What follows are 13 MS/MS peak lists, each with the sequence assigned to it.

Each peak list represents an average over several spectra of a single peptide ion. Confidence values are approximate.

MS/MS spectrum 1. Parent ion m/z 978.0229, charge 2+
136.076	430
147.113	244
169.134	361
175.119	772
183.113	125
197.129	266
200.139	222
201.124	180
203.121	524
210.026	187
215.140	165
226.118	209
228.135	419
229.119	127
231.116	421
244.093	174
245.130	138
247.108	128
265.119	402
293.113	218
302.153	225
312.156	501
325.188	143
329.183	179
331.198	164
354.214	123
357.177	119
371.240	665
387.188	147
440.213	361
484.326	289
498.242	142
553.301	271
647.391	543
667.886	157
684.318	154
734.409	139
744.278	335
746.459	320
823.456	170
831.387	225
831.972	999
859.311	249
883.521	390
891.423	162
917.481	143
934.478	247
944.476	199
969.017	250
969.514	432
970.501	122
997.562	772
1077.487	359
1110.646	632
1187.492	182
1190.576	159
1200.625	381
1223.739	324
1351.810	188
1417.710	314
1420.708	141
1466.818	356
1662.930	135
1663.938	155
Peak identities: 175.12: y1 +R, 371.24: y3 +PV, 484.33: y4 +L, 647.39: y5 +Y, 746.46: y6 +V, 883.52: y7 +H, 997.56: y8 +N, 1110.65: y9 +I, 1223.74: y10 +L, 1466.82: y12 +DQ, 1662.93: y14 +PV, 831.97: y14 2+, 293.11: b2 +EY, 354.21: y3-NH3, 667.89: y11-NH3 2+, 823.46: y14-NH3 2+, 265.12: a2, 969.02: prec-H2O 2+, 969.51: prec-NH3 2+, 169.13: internal PV-CO, 197.13: internal PV, 200.14: internal IN-CO, 228.14: internal IN, 244.09: internal DQ, 312.16: internal PVD, 357.18: internal DQL, 440.21: internal PVDQ, 553.30: internal PVDQL, 136.08: imm. Y, 1663.94: y14 isotope
Possible peptides:
#1 EYPVDQLINHVYLPVR [0.99]
Mods: none; From protein: HTH-type transcriptional repressor BluR (bluR, P75989); Taxon: Escherichia coli

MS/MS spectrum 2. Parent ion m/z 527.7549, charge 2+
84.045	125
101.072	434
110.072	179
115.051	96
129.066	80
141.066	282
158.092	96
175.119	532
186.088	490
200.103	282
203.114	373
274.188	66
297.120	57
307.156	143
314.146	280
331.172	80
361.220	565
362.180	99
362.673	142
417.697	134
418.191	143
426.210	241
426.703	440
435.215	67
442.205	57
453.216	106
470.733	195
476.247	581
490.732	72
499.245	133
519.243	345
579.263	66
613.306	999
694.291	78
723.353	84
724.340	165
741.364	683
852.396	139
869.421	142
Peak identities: 175.12: y1 +R, 274.19: y2 +V, 361.22: y3 +S, 476.25: y4 +D, 613.31: y5 +H, 307.16: y5 2+, 741.36: y6 +Q, 869.42: y7 +Q, 435.22: y7 2+, 470.73: y8 2+ +A, 499.25: y9 2+ +G, 115.05: b2 +GG, 186.09: b3 +A, 314.15: b4 +Q, 442.21: b5 +Q, 579.26: b6 +H, 694.29: b7 +D, 723.35: y6-H2O, 724.34: y6-NH3, 362.18: y6-H2O 2+, 362.67: y6-NH3 2+, 852.40: y7-NH3, 426.21: y7-H2O 2+, 426.70: y7-NH3 2+, 490.73: y9-NH3 2+, 297.12: b4-NH3, 158.09: a3, 519.24: prec-NH3 2+, 129.07: internal GA, 200.10: internal AQ, 84.05: imm. Q-NH3, 101.07: imm. Q, 110.07: imm. H
Possible peptides:
#1 GGAQQHDSVR [0.99]
Mods: none; From protein: Outer membrane protein W (ompW, P0A915); Taxon: Escherichia coli

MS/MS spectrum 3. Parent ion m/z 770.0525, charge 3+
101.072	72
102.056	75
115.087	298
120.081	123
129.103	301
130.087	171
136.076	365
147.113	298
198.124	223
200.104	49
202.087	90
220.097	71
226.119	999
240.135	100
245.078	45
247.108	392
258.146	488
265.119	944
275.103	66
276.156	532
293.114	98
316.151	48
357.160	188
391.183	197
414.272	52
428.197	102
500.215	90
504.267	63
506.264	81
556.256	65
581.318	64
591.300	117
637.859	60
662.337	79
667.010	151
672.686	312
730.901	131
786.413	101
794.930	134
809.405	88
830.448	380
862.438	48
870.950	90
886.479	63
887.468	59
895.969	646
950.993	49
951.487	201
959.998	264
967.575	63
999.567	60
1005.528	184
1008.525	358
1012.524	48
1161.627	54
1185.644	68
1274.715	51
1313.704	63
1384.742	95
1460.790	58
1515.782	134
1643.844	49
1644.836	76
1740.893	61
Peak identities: 147.11: y1 +K, 276.16: y2 +E, 391.18: y3 +D, 504.27: y4 +L, 591.30: y5 +S, 662.34: y6 +A, 809.41: y7 +F, 1005.53: y9 +PV, 1161.63: y10 +R, 581.32: y10 2+, 1274.72: y11 +L, 637.86: y11 2+, 1460.79: y12 +W, 730.90: y12 2+, 794.93: y13 2+ +Q, 830.45: y14 2+ +A, 895.97: y15 2+ +M, 960.00: y16 2+ +Q, 1008.53: y17 2+ +P, 672.69: y17 3+, 293.11: b2 +EY, 129.10: y1-H2O, 130.09: y1-NH3, 258.15: y2-H2O, 786.41: y13-NH3 2+, 951.49: y16-NH3 2+, 275.10: b2-H2O, 500.22: b4-H2O, 102.06: a1, 265.12: a2, 198.12: internal PQ-CO, 200.10: internal AQ, 226.12: internal PQ, 245.08: internal DE, 316.15: internal SLD, 357.16: internal PQM, 428.20: internal PQMA, 556.26: internal PQMAQ, 101.07: imm. Q, 120.08: imm. F, 136.08: imm. Y
Possible peptides:
#1 EYPQMAQWLRPVFASLDEK [0.99]
Mods: none

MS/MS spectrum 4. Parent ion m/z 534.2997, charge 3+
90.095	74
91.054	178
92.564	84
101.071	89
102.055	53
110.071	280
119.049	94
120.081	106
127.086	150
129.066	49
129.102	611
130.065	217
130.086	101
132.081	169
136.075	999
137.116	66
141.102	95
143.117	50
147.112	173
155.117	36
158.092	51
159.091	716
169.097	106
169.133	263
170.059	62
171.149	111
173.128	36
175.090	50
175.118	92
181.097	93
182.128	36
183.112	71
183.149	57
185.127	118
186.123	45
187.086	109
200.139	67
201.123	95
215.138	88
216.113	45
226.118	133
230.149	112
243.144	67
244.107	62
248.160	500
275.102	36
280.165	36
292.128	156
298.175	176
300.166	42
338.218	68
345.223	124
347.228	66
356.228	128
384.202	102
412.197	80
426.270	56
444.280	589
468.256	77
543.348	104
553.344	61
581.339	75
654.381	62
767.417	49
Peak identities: 147.11: y1 +K, 248.16: y2 +T, 347.23: y3 +V, 444.28: y4 +P, 543.35: y5 +V, 243.14: b3 +GGK, 356.23: b4 +L, 581.34: b7 +PAG, 767.42: b8 +W, 129.10: y1-H2O, 130.09: y1-NH3, 230.15: y2-H2O, 426.27: y4-H2O, 654.38: y6-NH3, 226.12: b3-NH3, 338.22: b4-H2O, 553.34: a7, 129.07: internal AG, 141.10: internal PA-CO, 169.10: internal PA, 173.13: internal VT-CO, 183.11: internal VT-H2O, 186.12: internal GK, 201.12: internal VT, 216.11: internal GW-CO, 244.11: internal GW, 280.17: internal PVT-H2O, 292.13: internal YQ, 298.18: internal PVT, 412.20: internal PAGW, 101.07: imm. Q, 136.08: imm. Y, 159.09: imm. W
Possible peptides:
#1 GGKLPAGWYQVPVTK [0.99]
Mods: none; From protein: TraK lipoprotein (traK, P41066); Taxon: Escherichia coli

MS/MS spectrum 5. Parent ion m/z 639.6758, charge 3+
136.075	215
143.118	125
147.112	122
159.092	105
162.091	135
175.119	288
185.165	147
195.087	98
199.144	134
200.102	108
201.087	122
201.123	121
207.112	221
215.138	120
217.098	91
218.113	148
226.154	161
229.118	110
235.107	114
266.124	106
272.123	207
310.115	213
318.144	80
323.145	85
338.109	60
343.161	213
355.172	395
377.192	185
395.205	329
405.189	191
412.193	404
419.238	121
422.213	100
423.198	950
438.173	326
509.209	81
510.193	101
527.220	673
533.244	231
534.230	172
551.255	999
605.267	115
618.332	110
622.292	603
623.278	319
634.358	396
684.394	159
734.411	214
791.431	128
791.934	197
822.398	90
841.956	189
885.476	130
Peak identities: 175.12: y1 +R, 419.24: y3 +PF, 618.33: y5 +AQ, 634.36: y10 2+, 734.41: y12 2+ +TV, 791.43: y13 2+ +N, 841.96: y14 2+ +T, 885.48: y15 2+ +S, 235.11: b2 +FS, 217.10: b2-H2O, 318.14: b3-H2O, 207.11: a2, 159.09: imm. W, 791.93: y13 2+ isotope
Possible peptides:
#1 FSTNTVPRWPLAQPFR [0.99]
Mods: none; From protein: Glutamate synthase [NADPH] large chain (gltB, P09831); Taxon: Escherichia coli

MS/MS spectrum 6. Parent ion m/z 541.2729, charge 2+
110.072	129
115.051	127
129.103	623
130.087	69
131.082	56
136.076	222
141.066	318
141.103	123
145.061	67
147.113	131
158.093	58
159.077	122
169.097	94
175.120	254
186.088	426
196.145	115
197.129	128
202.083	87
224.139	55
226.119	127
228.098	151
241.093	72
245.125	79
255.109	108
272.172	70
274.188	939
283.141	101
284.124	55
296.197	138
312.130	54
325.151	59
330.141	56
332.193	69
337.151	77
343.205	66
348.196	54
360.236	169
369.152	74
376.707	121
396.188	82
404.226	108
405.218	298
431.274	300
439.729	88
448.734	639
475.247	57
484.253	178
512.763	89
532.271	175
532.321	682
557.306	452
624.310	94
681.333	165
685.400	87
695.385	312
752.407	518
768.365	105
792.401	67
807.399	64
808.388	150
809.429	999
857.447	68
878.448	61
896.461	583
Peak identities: 147.11: y1 +K, 360.24: y3 +GR, 431.27: y4 +A, 532.32: y5 +T, 695.39: y6 +Y, 348.20: y6 2+, 752.41: y7 +G, 376.71: y7 2+, 809.43: y8 +G, 405.22: y8 2+, 896.46: y9 +S, 448.73: y9 2+, 484.25: y10 2+ +A, 512.76: y11 2+ +G, 115.05: b2 +GG, 186.09: b3 +A, 330.14: b5 +SG, 129.10: y1-H2O, 130.09: y1-NH3, 792.40: y8-NH3, 878.45: y9-H2O, 439.73: y9-H2O 2+, 475.25: y10-H2O 2+, 255.11: b4-H2O, 312.13: b5-H2O, 369.15: b6-H2O, 158.09: a3, 532.27: prec-H2O 2+, 131.08: internal AS-CO, 141.07: internal AS-H2O, 145.06: internal SG, 159.08: internal AS, 202.08: internal SGG, 136.08: imm. Y
Possible peptides:
#1 GGASGGYTAGRK [0.99]
Mods: none

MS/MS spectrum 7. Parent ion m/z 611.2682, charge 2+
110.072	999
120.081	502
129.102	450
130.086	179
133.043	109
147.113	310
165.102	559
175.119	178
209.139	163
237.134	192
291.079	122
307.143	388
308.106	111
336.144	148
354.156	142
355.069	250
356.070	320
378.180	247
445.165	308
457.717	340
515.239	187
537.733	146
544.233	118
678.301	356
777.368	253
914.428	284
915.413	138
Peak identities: 147.11: y1 +K, 307.14: y2 +C[+57.0215], 378.18: y3 +A, 515.24: y4 +H, 678.30: y5 +Y, 777.37: y6 +V, 914.43: y7 +H, 457.72: y7 2+, 537.73: y8 2+ +C[+57.0215], 308.11: b2 +FC[+57.0215], 445.17: b3 +H, 544.23: b4 +V, 354.16: b5 2+ +Y, 129.10: y1-H2O, 130.09: y1-NH3, 209.14: internal HV-CO, 237.13: internal HV, 110.07: imm. H, 120.08: imm. F, 133.04: imm. C(cam)
Possible peptides:
#1 FC[+57.0215]HVYHAC[+57.0215]K [0.99]
Mods: carbamidomethylation on C2 and carbamidomethylation on C8; From protein: Gamma-glutamylputrescine synthetase PuuA (puuA, P78061); Taxon: Escherichia coli

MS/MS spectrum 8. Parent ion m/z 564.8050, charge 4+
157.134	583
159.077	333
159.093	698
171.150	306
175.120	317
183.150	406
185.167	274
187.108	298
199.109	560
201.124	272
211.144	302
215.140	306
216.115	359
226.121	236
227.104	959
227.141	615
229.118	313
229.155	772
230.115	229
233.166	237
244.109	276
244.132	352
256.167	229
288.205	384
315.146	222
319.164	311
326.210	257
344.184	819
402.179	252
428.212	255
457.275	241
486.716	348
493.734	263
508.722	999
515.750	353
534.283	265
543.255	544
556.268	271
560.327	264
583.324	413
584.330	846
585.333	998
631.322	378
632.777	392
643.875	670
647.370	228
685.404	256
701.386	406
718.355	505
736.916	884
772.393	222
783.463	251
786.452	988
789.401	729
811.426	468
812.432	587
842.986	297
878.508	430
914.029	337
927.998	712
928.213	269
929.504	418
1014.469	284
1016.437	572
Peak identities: 319.16: y3 +GDK, 534.28: y5 +SK, 647.37: y6 +L, 643.88: y12 2+, 701.39: y13 2+ +D, 736.92: y14 2+ +A, 786.45: y15 2+ +V, 842.99: y16 2+ +I, 878.51: y17 2+ +A, 914.03: y18 2+ +A, 244.13: y2-H2O, 159.08: a2, 256.17: internal AAI, 315.15: internal GWA, 159.09: imm. W
Possible peptides:
#1 GEGWAAIVADLRGEALLSKGDK [0.90]
Mods: none; From protein: Ancillary SecYEG translocon subunit (yfgM, P76576); Taxon: Escherichia coli

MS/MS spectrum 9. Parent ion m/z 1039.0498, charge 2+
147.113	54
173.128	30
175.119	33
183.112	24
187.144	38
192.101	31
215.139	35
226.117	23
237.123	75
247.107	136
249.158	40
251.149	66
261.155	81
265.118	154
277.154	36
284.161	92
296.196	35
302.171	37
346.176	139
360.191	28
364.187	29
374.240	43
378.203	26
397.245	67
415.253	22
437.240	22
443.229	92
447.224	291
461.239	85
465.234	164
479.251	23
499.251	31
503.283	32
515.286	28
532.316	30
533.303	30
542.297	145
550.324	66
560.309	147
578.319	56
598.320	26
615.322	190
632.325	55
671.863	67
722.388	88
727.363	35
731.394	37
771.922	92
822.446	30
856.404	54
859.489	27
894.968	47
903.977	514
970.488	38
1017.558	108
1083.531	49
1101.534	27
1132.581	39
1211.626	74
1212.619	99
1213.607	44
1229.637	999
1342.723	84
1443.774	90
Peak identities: 147.11: y1 +K, 261.16: y2 +N, 374.24: y3 +L, 503.28: y4 +E, 632.33: y5 +E, 731.39: y6 +V, 859.49: y7 +K, 1017.56: y9 +GT, 1132.58: y10 +D, 1229.64: y11 +P, 615.32: y11 2+, 1342.72: y12 +L, 671.86: y12 2+, 1443.77: y13 +T, 722.39: y13 2+, 771.92: y14 2+ +V, 822.45: y15 2+ +T, 903.98: y16 2+ +Y, 1211.63: y11-H2O, 1212.62: y11-NH3, 894.97: y16-H2O 2+, 187.14: internal TL-CO, 215.14: internal TL, 237.12: internal YT-CO, 247.11: internal YT-H2O, 265.12: internal YT, 284.16: internal TVT-H2O, 302.17: internal TVT, 346.18: internal YTV-H2O, 364.19: internal YTV, 415.25: internal TVTL, 465.23: internal YTVT, 499.25: internal PDGTK, 598.32: internal PDGTKV, 1213.61: y11-NH3 isotope
Possible peptides:
#1 GGRYTVTLPDGTKVEELNK [0.99]
Mods: none; From protein: Protein YdgH (ydgH, P76177); Taxon: Escherichia coli

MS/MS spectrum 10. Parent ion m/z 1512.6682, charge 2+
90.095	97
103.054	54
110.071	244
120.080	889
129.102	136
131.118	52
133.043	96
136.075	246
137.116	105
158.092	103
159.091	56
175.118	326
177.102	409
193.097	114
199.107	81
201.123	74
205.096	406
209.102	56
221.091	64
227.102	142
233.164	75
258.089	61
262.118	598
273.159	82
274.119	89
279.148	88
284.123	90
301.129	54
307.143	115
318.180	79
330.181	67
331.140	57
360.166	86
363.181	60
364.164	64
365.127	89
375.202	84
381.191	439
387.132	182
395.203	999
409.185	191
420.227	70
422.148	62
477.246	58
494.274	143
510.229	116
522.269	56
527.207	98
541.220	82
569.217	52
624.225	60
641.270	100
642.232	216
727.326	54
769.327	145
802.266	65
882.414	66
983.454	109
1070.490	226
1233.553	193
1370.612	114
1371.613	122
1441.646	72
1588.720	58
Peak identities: 175.12: y1 +R, 395.20: y3 +GY, 510.23: y4 +D, 641.27: y5 +M, 769.33: y6 +Q, 882.41: y7 +I, 983.45: y8 +T, 1070.49: y9 +S, 1233.55: y10 +Y, 1370.61: y11 +H, 1441.65: y12 +A, 1588.72: y13 +F, 205.10: b2 +GF, 262.12: b3 +G, 409.19: b4 +F, 522.27: b5 +I, 158.09: y1-NH3, 177.10: a2, 381.19: a4, 494.27: a5, 193.10: internal GY-CO, 199.11: internal PE-CO, 209.10: internal AH, 221.09: internal GY, 227.10: internal PE, 258.09: internal C[+57.0215]P, 274.12: internal IC[+57.0215], 284.12: internal PEG, 301.13: internal HY, 318.18: internal GFI, 387.13: internal C[+57.0215]PE, 527.21: internal PEGGGE, 110.07: imm. H, 120.08: imm. F, 133.04: imm. C(cam), 136.08: imm. Y, 1371.61: y11 isotope
Possible peptides:
#1 GFGFIC[+57.0215]PEGGGEDIFAHYSTIQMDGYR [0.99]
Mods: carbamidomethylation on C6; From protein: Cold shock-like protein CspD (cspD, P0A968); Taxon: Escherichia coli

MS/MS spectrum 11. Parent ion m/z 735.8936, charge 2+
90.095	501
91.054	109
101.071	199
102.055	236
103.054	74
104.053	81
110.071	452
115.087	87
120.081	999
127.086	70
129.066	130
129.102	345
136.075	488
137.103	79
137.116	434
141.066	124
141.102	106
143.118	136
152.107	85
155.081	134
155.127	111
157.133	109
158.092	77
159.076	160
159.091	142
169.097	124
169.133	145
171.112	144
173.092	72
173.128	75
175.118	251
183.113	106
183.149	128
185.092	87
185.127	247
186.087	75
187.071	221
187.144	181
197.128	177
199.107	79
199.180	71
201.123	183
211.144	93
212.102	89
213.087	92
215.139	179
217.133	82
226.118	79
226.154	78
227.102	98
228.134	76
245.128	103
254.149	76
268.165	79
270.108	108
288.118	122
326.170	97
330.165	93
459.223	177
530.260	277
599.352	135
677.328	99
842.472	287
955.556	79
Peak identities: 175.12: y1 +R, 842.47: y7, 955.56: y8 +L, 187.07: b2 +GE, 288.12: b3 +T, 158.09: y1-NH3, 270.11: b3-H2O, 159.08: a2, 102.06: imm. E
Possible peptides:
#1 GETLDLPKELAER [0.90]
Mods: none; From protein: Threonine synthase (thrC, P00934); Taxon: Escherichia coli

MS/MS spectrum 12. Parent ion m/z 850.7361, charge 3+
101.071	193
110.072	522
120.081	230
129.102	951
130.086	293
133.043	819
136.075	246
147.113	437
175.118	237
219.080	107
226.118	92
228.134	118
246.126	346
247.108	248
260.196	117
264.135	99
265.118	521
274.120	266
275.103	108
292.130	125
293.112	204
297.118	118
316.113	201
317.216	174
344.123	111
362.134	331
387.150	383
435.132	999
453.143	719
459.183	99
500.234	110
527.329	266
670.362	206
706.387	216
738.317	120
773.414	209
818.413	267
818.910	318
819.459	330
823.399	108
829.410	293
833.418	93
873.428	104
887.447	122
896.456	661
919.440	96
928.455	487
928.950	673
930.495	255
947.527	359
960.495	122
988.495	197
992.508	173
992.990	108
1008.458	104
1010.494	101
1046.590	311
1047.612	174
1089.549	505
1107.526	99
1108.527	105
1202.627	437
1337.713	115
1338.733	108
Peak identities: 147.11: y1 +K, 260.20: y2 +L, 317.22: y3 +G, 706.39: y6 +FNQ, 819.46: y7 +I, 947.53: y8 +Q, 1046.59: y9 +V, 1337.71: y12 +PGH, 928.95: y16 2+, 992.99: y17 2+ +K, 293.11: b2 +EY, 453.14: b3 +C[+57.0215], 129.10: y1-H2O, 130.09: y1-NH3, 930.50: y8-NH3, 275.10: b2-H2O, 435.13: b3-H2O, 265.12: a2, 829.41: prec-CH4SO 3+, 228.13: internal VQ, 246.13: internal C[+57.0215]I-CO, 274.12: internal C[+57.0215]I, 101.07: imm. Q, 110.07: imm. H, 120.08: imm. F, 133.04: imm. C(cam), 136.08: imm. Y, 1338.73: y12 isotope
Possible peptides:
#1 EYC[+57.0215]IKPM[+15.9949]N[+0.9840]C[+57.0215]PGHVQIFNQGLK [0.99]
Mods: carbamidomethylation on C3, oxidation on M7, deamidation on N8 and carbamidomethylation on C9; From protein: Threonine--tRNA ligase (thrS, P0A8M3); Taxon: Escherichia coli

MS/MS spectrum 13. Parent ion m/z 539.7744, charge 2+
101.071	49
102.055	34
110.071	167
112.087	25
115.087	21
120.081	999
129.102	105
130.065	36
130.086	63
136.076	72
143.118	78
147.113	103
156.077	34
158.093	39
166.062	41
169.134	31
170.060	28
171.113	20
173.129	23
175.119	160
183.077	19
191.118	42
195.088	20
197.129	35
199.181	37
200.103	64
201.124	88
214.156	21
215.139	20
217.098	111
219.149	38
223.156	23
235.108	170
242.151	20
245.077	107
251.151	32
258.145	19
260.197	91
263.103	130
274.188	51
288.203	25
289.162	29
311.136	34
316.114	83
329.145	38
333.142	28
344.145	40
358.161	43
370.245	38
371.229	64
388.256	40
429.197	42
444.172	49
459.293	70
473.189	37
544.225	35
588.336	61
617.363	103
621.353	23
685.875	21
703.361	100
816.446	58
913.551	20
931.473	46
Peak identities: 147.11: y1 +K, 260.20: y2 +L, 388.26: y3 +Q, 459.29: y4 +A, 588.34: y5 +E, 703.36: y6 +D, 816.45: y7 +L, 931.47: y8 +D, 263.10: b2 +FD, 129.10: y1-H2O, 130.09: y1-NH3, 370.25: y3-H2O, 371.23: y3-NH3, 235.11: a2, 200.10: internal AQ, 214.16: internal QL-CO, 242.15: internal QL, 245.08: internal DE, 311.14: internal EAQ-H2O, 316.11: internal DEA, 329.15: internal EAQ, 344.15: internal DLD, 358.16: internal LDE, 429.20: internal LDEA, 444.17: internal DEAQ, 473.19: internal DLDE, 101.07: imm. Q, 102.06: imm. E, 120.08: imm. F
Possible peptides:
#1 FDLDEAQLK [0.99]
Mods: none; From protein: Dipeptidyl carboxypeptidase (dcp, P24171); Taxon: Escherichia coli

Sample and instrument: The sample was obtained from Escherichia coli. Note that fragmentation was by HCD.